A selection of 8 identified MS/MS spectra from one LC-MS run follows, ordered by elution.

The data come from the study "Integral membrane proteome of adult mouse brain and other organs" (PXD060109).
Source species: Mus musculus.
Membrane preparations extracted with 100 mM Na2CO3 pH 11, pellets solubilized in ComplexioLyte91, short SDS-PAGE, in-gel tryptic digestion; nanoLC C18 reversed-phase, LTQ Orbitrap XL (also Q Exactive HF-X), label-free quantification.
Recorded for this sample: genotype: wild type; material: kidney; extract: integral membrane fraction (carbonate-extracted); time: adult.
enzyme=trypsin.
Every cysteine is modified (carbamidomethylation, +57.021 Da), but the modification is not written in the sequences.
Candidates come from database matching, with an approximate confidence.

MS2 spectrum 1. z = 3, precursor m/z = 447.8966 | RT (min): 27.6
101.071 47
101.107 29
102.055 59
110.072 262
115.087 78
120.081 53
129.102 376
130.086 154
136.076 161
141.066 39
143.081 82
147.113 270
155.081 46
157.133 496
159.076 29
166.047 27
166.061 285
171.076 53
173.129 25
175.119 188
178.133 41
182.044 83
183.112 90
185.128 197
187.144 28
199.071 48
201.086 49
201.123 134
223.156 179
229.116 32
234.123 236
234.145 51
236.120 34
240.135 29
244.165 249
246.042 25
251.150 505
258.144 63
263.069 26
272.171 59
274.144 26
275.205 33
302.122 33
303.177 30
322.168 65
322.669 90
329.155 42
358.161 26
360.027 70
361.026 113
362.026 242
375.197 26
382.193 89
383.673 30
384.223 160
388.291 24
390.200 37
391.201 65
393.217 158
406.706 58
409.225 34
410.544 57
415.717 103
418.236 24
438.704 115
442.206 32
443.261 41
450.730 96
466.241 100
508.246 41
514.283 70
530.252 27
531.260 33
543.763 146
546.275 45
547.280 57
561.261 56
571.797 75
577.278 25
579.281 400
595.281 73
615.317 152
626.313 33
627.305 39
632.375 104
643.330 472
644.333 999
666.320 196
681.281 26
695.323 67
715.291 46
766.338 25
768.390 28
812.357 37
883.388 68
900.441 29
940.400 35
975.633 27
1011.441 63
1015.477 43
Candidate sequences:
- ALAADDGREPAQK - secure
Mods: none | Intensity explained: 26% | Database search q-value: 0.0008
What each peak is:
ion	m/z
a2	157.133
y11(2+)	579.281
y1-H2O	129.102
y1	147.113
b2	185.128
y7(2+)	393.217
y1-NH3	130.086
y10(2+)	543.763
y8(2+)	450.730
y2-NH3	258.144
E immonium	102.055
Q immonium	101.071
y9	1015.477
internal-DGR	329.155
y9(2+)	508.246
y4	443.261
y12-NH3(2+)	627.305
K immonium	101.107

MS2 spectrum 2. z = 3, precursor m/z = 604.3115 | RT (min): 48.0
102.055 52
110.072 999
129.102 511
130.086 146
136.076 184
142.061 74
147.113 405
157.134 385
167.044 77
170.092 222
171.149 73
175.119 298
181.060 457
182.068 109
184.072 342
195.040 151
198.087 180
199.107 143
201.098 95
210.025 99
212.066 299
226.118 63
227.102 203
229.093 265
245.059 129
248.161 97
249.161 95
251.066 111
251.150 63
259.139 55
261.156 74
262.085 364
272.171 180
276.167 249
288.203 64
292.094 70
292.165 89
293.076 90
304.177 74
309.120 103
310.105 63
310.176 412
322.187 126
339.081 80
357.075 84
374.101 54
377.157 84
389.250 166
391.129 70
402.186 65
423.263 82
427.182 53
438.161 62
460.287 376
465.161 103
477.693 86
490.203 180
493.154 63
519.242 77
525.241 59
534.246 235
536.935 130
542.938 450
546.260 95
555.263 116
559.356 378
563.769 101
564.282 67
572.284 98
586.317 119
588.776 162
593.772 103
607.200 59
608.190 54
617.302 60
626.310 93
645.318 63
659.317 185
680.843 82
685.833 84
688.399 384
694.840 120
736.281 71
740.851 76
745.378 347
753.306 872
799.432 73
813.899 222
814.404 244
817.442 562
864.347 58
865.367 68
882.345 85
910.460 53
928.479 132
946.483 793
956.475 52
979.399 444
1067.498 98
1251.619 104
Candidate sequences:
- AIHSNNREDITHIYK - secure
Mods: none | Intensity explained: 30% | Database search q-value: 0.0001
What each peak is:
ion	m/z
H immonium	110.072
y1-H2O	129.102
y13(3+)	542.938
y2	310.176
y1	147.113
a2	157.134
y12(2+)	745.378
y13(2+)+i	814.404
y13(2+)	813.899
Y immonium	136.076
y1-NH3	130.086
b3	322.187
b12(2+)	694.840
b11	1251.619
b11(2+)	626.310
y2-H2O	292.165
b12-H2O(2+)	685.833
y3	423.263
b9(2+)	519.242
b3-H2O	304.177
b11-H2O(2+)	617.302
E immonium	102.055
Probable co-eluting peptide: NM[Oxidation]EEEVAITR (2+, m/z 604.28): y1 175.119, b2 262.085, y2 276.167, y3 389.250, b3 391.129, y4 460.287, y5 559.356, y6 688.399, y7 817.442, y8 946.483

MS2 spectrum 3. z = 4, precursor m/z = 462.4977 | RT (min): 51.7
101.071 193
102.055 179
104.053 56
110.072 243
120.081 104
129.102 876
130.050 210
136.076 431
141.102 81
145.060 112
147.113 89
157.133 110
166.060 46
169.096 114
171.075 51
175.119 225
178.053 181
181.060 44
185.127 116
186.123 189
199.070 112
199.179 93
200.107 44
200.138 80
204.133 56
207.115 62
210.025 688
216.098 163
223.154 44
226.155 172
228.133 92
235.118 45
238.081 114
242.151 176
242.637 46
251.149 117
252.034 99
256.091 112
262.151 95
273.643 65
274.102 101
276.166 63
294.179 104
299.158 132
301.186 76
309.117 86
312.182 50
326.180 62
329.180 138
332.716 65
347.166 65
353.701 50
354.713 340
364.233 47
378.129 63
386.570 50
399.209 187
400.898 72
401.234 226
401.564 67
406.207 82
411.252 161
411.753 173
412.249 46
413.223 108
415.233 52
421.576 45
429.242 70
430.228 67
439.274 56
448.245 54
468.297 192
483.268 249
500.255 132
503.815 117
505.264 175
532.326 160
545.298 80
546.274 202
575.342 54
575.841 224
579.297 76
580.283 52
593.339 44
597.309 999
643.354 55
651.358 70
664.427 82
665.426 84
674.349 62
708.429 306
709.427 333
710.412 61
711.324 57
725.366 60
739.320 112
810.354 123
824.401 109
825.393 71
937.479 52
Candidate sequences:
- GKLTNHMINLQPSHTR - secure
Mods: none | Intensity explained: 24% | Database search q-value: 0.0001
What each peak is:
ion	m/z
y5	597.309
H immonium	110.072
y1	175.119
Q immonium	101.071
b2	186.123
b9(2+)	505.264
internal-LTN	329.180
y5(2+)	299.158
y4	500.255
b2-NH3	169.096
y3	413.223
b3-H2O(2+)	141.102
y5-H2O	579.297
b6	651.358
y2	276.166
b6(2+)	326.180
y3(2+)	207.115
y6	725.366
M immonium	104.053
b8(2+)	448.245
y5-NH3	580.283

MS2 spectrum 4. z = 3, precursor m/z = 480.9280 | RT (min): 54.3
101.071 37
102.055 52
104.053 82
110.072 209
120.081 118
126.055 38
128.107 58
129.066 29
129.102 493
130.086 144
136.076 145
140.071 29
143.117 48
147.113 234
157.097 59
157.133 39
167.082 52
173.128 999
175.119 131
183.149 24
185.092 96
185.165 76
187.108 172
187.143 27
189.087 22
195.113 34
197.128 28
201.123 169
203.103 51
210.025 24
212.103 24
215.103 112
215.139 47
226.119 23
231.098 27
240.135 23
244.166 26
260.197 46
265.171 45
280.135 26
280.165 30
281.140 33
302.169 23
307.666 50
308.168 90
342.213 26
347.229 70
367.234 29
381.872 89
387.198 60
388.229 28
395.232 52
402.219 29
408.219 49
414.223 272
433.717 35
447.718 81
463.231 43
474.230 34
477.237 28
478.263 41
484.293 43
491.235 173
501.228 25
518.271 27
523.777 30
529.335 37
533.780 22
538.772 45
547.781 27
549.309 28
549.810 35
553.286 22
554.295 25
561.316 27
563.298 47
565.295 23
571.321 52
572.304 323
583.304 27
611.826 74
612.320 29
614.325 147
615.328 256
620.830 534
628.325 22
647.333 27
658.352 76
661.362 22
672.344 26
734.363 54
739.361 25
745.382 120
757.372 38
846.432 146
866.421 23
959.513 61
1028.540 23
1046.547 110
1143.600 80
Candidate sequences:
- SIPPSLTSSSHSIK - secure
Mods: none | Intensity explained: 62% | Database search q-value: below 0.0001
What each peak is:
ion	m/z
a2	173.128
y12(2+)	620.830
y1-H2O	129.102
y11(2+)	572.304
y12(3+)	414.223
y1	147.113
H immonium	110.072
b2	201.123
y8	846.432
y1-NH3	130.086
y7	745.382
y10	1046.547
internal-PS	185.092
y11(3+)	381.872
y11	1143.600
y6	658.352
y12-H2O(2+)	611.826
y3	347.229
y9	959.513
internal-PS-CO	157.097
y5	571.321
b4	395.232
internal-PS-H2O	167.082
internal-LT	215.139
y11-H2O(2+)	563.298
y2	260.197
b11-H2O(2+)	538.772
y4	484.293
internal-PP	195.113
y10(2+)	523.777
b3-H2O	280.165
y12-NH3(2+)	612.320
a4	367.234
internal-LT-H2O	197.128
internal-PPSLTS	583.304
internal-LT-CO	187.143
b11(2+)	547.781
y5-NH3	554.295
y10-H2O	1028.540
internal-SLT	302.169
internal-TS	189.087

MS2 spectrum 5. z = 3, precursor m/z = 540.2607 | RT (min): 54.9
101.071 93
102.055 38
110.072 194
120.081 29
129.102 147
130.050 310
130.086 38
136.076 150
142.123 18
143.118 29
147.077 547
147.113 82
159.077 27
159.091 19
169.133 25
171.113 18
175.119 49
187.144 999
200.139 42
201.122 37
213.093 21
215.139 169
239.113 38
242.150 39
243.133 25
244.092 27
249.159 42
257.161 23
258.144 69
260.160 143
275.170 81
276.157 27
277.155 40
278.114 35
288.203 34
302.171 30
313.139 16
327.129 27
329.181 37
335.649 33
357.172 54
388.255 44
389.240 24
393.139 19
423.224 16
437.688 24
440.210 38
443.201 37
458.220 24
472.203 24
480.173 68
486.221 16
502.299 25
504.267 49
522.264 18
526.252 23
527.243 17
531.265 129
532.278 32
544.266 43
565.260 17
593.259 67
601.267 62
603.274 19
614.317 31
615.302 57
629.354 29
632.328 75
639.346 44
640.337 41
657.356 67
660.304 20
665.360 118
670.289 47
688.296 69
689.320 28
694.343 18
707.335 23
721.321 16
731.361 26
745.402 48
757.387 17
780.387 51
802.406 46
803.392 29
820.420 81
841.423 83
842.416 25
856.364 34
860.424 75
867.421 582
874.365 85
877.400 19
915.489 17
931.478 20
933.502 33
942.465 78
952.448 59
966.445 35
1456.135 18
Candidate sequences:
- GGRGDTGSADIQDLEK - probable
Mods: none | Intensity explained: 19% | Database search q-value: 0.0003
What each peak is:
ion	m/z
y1-H2O	129.102
Q immonium	101.071
b10	874.365
y1	147.113
y5	632.328
y7	860.424
b8	688.296
y2-H2O	258.144
b7	601.267
y5-NH3	615.302
y4	504.267
y6	745.402
b8-H2O	670.289
E immonium	102.055
y1-NH3	130.086
b5	443.201
b10-H2O	856.364
b8-H2O(2+)	335.649
y5-H2O	614.317
y2	276.157
y7-H2O	842.416
y3	389.240
b10(2+)	437.688
y8	931.478
a8	660.304

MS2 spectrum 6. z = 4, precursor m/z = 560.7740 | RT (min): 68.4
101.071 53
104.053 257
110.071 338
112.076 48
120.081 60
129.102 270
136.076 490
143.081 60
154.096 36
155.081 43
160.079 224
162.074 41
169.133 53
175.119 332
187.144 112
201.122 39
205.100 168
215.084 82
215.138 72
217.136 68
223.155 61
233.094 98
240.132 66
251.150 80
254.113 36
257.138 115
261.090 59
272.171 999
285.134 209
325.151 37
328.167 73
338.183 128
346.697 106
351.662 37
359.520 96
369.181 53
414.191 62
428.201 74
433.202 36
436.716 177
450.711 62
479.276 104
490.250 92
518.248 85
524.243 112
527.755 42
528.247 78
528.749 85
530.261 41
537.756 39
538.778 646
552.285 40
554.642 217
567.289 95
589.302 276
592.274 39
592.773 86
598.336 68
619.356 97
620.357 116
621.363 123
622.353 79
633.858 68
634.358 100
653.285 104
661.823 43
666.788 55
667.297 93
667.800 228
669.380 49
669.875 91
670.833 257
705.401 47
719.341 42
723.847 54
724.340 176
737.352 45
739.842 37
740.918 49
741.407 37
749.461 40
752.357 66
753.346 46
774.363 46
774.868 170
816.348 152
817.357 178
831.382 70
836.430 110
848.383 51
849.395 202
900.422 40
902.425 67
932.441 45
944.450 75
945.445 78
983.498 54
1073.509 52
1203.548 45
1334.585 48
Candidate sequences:
- HIKENDYYTPTGEFRVDR - secure
Mods: none | Intensity explained: 30% | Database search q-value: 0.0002
What each peak is:
ion	m/z
y9(2+)	538.778
Y immonium	136.076
H immonium	110.071
y1	175.119
y10(2+)	589.302
y11(2+)	670.833
y5-NH3(2+)	338.183
y5(2+)	346.697
y9(3+)	359.520
y8(2+)	490.250
b2	251.150
y12(2+)	752.357
b7(2+)	450.711
a2	223.155
F immonium	120.081
b6(2+)	369.181
b14(2+)	848.383
b6	737.352
y11-H2O(2+)	661.823
b6-H2O	719.341
y9-NH3(2+)	530.261
b7	900.422
Probable co-eluting peptide: MTIMEQKYEGEYR (3+, m/z 559.93): b2 233.094, y4 524.243, y5 653.285, y6 816.348, y7 944.450

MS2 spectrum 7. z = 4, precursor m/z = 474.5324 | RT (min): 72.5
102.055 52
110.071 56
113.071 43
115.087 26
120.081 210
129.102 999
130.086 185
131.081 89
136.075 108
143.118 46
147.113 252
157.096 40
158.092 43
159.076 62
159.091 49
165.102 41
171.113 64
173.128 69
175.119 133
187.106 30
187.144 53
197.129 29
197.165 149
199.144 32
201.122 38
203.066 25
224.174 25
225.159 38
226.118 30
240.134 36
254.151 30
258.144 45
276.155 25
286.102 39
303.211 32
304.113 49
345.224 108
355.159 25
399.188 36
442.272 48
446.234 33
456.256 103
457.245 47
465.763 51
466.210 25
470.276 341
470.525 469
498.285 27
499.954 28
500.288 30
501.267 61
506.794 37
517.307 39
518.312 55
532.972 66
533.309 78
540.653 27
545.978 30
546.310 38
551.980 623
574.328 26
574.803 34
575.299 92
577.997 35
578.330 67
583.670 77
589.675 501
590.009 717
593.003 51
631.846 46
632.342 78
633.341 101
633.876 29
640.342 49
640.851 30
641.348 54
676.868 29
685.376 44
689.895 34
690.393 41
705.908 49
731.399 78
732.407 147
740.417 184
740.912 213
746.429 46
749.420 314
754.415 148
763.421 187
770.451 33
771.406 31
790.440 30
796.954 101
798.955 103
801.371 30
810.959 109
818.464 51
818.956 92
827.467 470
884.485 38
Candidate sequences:
- KLGVSIREELLRPQEK - secure
Mods: none | Intensity explained: 62% | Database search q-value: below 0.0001
What each peak is:
ion	m/z
y1-H2O	129.102
y15(3+)+i	590.009
y14(3+)	551.980
y15(3+)	589.675
y14(2+)	827.467
prec-NH3(4+)+i	470.525
prec-NH3(4+)	470.276
y12(2+)	749.420
y1	147.113
y12-NH3(2+)	740.912
y1-NH3	130.086
y12-H2O(2+)	740.417
y13(2+)	798.955
y14-NH3(2+)	818.956
y13(3+)+i	533.309
b15(3+)	583.670
y13(3+)	532.972
y4	501.267
E immonium	102.055
y14-H2O(2+)	818.464
y5-NH3	640.342
y11(2+)	705.908
b8(2+)	442.272
y2-H2O	258.144
b2-NH3	225.159
b9(2+)	506.794
y6	770.451
y10-NH3(2+)	640.851
y13-NH3(2+)	790.440
y12(3+)+i	500.288
y12(3+)	499.954
b9-NH3(2+)	498.285
b14(3+)	540.653
b2-H2O	224.174
internal-PQE	355.159
y2	276.155

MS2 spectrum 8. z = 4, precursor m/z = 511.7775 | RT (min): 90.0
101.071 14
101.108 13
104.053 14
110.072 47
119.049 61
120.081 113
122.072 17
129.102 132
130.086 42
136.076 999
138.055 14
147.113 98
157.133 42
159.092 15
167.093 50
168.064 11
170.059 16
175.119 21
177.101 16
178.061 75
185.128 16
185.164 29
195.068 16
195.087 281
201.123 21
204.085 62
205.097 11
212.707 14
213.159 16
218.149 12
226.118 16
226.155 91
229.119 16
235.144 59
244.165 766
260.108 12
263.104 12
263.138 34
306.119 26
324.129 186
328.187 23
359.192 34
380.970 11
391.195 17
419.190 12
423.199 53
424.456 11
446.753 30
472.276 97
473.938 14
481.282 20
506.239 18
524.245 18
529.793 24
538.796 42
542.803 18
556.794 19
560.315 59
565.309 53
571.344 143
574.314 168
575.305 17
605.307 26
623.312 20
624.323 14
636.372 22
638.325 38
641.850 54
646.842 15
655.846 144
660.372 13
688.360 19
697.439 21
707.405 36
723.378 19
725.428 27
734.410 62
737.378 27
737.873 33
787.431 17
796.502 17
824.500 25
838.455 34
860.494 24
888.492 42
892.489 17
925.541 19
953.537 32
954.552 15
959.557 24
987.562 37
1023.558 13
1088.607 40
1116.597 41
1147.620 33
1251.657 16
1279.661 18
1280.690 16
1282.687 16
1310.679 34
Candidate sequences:
- GHEVTVLRPSAYYVLDPK - secure
Mods: none | Intensity explained: 72% | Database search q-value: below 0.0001
What each peak is:
ion	m/z
Y immonium	136.076
y2	244.165
b2	195.087
b3	324.129
b11(2+)	574.314
b12(2+)	655.846
y5	571.344
y1-H2O	129.102
y1	147.113
y4	472.276
y2-H2O	226.155
y6	734.410
internal-YV-CO	235.144
b11-H2O(2+)	565.309
b4	423.199
a2	167.093
H immonium	110.072
b10(2+)	538.796
y1-NH3	130.086
y3	359.192
b12	1310.679
internal-YV	263.138
b11	1147.620
b8(2+)	446.753
internal-VL-CO	185.164
b13(2+)	737.378
b6-H2O	605.307
b3-H2O	306.119
b10-H2O(2+)	529.793
internal-VLD	328.187
internal-VT	201.123
b6	623.312
b5	524.245
b5-H2O	506.239
a12	1282.687
internal-EV	229.119
internal-VL	213.159
b12-H2O(2+)	646.842
K immonium	101.108
internal-PSAY	419.190